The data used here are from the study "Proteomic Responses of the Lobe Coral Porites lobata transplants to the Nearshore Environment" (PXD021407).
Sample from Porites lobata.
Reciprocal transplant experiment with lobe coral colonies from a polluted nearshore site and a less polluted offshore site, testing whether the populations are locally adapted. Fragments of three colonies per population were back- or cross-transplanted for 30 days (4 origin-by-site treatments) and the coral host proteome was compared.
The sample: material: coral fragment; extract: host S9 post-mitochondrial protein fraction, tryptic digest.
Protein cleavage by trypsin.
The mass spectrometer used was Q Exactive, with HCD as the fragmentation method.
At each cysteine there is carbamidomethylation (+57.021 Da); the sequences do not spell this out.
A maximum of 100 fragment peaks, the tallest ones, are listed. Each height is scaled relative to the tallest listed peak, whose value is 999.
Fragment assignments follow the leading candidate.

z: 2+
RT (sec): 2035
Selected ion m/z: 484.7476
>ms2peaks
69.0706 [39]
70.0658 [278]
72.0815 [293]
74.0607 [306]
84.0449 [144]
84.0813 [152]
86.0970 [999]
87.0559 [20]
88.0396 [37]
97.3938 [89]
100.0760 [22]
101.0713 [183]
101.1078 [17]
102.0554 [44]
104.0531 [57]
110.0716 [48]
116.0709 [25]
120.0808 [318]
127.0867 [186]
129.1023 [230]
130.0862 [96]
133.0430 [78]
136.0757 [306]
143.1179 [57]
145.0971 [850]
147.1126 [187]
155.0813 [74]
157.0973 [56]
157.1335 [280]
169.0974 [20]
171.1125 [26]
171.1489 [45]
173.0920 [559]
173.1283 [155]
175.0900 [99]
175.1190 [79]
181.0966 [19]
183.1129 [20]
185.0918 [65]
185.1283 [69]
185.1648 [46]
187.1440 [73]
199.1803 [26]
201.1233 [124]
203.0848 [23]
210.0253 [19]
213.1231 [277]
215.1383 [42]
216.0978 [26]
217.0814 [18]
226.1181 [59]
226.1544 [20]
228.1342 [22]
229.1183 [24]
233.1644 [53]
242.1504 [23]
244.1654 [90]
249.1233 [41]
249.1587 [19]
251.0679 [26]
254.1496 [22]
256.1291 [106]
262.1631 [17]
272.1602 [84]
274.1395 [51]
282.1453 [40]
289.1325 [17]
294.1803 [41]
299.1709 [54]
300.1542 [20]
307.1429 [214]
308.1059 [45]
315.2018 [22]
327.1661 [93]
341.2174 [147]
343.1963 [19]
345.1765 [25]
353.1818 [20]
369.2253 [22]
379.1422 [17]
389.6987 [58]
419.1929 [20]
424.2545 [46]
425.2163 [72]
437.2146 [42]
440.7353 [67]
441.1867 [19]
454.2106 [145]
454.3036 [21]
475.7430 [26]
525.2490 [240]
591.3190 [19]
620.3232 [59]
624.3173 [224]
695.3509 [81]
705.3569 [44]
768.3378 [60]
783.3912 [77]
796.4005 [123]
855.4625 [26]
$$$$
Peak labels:
147.11,y1
307.14,y2
454.21,y3
525.25,y4
624.32,y5
695.35,y6
796.40,y7
173.09,b2
274.14,b3
345.18,b4
129.10,y1-H2O
130.09,y1-NH3
289.13,y2-H2O
389.70,y7-H2O²⁺
425.22,y8-H2O²⁺
155.08,b2-H2O
256.13,b3-H2O
327.17,b4-H2O
74.06,a1
145.10,a2
475.74,p-H2O²⁺
143.12,int AV-CO
171.11,int AV
242.15,int AVA
254.15,int TAV-H2O
272.16,int TAV
308.11,int FC
343.20,int ATAV
379.14,int AFC
72.08,imm V
84.08,imm K-NH3
101.11,imm K
120.08,imm F
133.04,imm C(cam)
Possible identities:
* TATAVAFCK (near certain, 99%)
Theoretical neutral mass: 967.4797 Da
Error: +1.0 ppm
Intensity explained: 48%
Bond coverage: 7 of 8
From protein: Small ribosomal subunit protein uS9 (PLOB_00014701, A0ABN8R8L2)
Protein positions: 27-35
Protein's organism: Porites lobata
Neutral mass: 967.481 Da